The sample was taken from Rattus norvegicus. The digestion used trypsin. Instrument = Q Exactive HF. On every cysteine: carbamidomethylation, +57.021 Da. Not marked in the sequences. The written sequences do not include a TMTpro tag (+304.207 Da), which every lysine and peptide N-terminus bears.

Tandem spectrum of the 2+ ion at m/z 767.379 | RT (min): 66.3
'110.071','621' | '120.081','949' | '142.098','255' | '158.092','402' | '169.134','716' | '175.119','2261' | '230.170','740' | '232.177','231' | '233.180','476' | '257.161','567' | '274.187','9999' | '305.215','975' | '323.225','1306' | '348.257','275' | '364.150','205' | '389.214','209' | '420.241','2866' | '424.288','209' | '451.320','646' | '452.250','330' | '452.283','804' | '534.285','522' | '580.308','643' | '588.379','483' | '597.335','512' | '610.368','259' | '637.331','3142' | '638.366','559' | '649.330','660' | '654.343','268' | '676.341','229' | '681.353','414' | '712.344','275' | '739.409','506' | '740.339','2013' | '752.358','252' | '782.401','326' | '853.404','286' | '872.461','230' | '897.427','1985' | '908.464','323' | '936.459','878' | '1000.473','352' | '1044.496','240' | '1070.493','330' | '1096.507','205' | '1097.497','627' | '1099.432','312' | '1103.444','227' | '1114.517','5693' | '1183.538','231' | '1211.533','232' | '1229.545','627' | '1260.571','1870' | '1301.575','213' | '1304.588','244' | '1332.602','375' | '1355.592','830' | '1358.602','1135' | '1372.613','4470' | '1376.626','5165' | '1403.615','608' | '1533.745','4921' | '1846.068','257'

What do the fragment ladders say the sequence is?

Precursor m/z 767.379, charge 2+, neutral mass 1532.743 Da.

Take water plus a proton (19.018) as the start and read the y series from the C-terminus:
y1 175.119: +156.101 = R
y2 274.187: +99.068 = V
y3 389.214: +115.027 = D
y5 637.331: +248.117 = maybe F + T; order not shown
y6 752.358: +115.027 = D
y7 853.404: +101.046 = T
y8 1000.473: +147.069 = F
y9 1114.517: +114.044 = N
Final y -> MH+: 419.23 = perhaps D, after taking off the terminal +304.21

Beginning at a proton (1.007), read the b ions from the N-terminus:
b1 420.241: +419.234 = perhaps D, after taking off the terminal +304.21
b2 534.285: +114.044 = N
b3 681.353: +147.068 = F
b4 782.401: +101.048 = T
b5 897.427: +115.026 = D
b6 1044.496: +147.069 = F
b8 1260.571: +216.075 = maybe D + T, or E + S; order not shown
Beyond the last b ion, up to the whole peptide (MH+, less water): 255.17 = maybe R + V; order not shown

From b 1044.496, y 389.214 and the neutral mass: 101.05 = T

The steps fix (419.234 Da)NFTDFTDVR, where a mass stands for residues that they leave open.

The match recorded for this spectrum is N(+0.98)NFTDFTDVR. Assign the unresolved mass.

- (+304.21)-N(+0.98): calculated 419.234, observed 419.234
Total: 1532.743 Da calculated, 1532.743 Da from the precursor.

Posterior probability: 99%
Peaks accounted for: {"120.08": "immonium F", "158.09": "y1-NH3", "175.12": "y1", "257.16": "y2-NH3", "274.19": "y2", "305.22": "cleaved tag", "364.15": "int. FTD", "389.21": "y3", "420.24": "b1", "534.29": "b2", "637.33": "y5", "681.35": "b3", "752.36": "y6", "782.40": "b4", "853.40": "y7", "897.43": "b5", "1000.47": "y8", "1044.50": "b6", "1096.51": "y9-H2O", "1097.50": "y9-NH3", "1114.52": "y9", "1260.57": "b8", "1533.75": "p"}